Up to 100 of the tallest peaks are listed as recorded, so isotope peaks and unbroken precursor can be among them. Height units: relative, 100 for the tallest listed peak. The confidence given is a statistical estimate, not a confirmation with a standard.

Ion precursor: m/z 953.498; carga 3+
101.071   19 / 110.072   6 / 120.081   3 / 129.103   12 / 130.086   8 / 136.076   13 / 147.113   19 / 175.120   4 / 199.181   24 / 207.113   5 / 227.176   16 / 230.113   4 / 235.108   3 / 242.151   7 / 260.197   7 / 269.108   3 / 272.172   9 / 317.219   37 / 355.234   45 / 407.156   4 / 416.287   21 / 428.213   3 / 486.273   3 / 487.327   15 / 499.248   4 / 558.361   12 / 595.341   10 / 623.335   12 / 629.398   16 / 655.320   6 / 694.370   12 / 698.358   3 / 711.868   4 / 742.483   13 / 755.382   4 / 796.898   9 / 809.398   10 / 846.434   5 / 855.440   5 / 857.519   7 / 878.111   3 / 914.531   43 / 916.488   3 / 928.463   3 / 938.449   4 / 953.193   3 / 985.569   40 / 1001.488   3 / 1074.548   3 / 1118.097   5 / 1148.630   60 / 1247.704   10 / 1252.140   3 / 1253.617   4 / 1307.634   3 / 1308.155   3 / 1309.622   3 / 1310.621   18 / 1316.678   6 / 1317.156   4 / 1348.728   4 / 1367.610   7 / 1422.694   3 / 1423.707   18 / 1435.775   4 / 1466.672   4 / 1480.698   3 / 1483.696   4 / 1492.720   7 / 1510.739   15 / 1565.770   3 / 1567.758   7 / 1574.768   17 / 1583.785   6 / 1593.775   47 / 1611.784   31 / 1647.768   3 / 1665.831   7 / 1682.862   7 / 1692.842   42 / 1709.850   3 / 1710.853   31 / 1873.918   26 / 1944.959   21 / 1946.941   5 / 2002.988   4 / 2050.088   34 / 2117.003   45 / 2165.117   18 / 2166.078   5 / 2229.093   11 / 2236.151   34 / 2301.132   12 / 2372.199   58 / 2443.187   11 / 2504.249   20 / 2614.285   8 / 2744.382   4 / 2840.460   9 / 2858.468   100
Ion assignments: Q immonium = 101.07, H immonium = 110.07, y1-H2O = 129.10, y1-NH3 = 130.09, Y immonium = 136.08, y1 = 147.11, a2 = 199.18, int(YA-CO) = 207.11, b2 = 227.18, int(YA) = 235.11, int(LQ) = 242.15, y2 = 260.20, int(MH) = 269.11, y3 = 317.22, b3 = 355.23, int(YAGD) = 407.16, y4 = 416.29, b4 = 486.27, y5 = 487.33, y6 = 558.36, a5 = 595.34, b5 = 623.34, y7 = 629.40, b6 = 694.37, y8 = 742.48, b7 = 809.40, y9 = 857.52, y25+++ = 878.11, y10 = 914.53, b16-H2O++ = 928.46, y11 = 985.57, b18++ = 1001.49, y21-NH3++ = 1074.55, y12 = 1148.63, y13 = 1247.70, y25-NH3++ = 1308.16, b11 = 1310.62, b12 = 1423.71, y15 = 1435.78, b13-H2O = 1492.72, b13 = 1510.74, a14 = 1583.79, b14-H2O = 1593.78, b14 = 1611.78, a15 = 1682.86, b15-H2O = 1692.84, b15 = 1710.85, b16 = 1873.92, b17 = 1944.96, y20 = 2050.09, b19 = 2117.00, y21 = 2165.12, y22 = 2236.15, b21 = 2301.13, b23 = 2443.19, y24 = 2504.25, y25-H2O = 2614.29, p = 2858.47
Putative IDs:
1. ILQMHAN(deam)SREEISTVYAGDIAAAVGLK, probability 0.99
PTMs: deamidation on N7
Chemical formula: C124H204N34O41S
Calculated monoisotopic mass: 2857.4644 Da
Matched intensity: 81%
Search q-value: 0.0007
From protein: Elongation factor G (fusA, P80868)
Protein positions: 354-380
Organism: Bacillus subtilis
Neutral mass: 2857.472 Da

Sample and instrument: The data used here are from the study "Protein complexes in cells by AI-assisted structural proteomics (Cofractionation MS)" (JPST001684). The sample originates from Bacillus subtilis subsp. subtilis str. 168. The sample: strain: 168. The peptides result from digestion with trypsin. Source instrument: Q Exactive.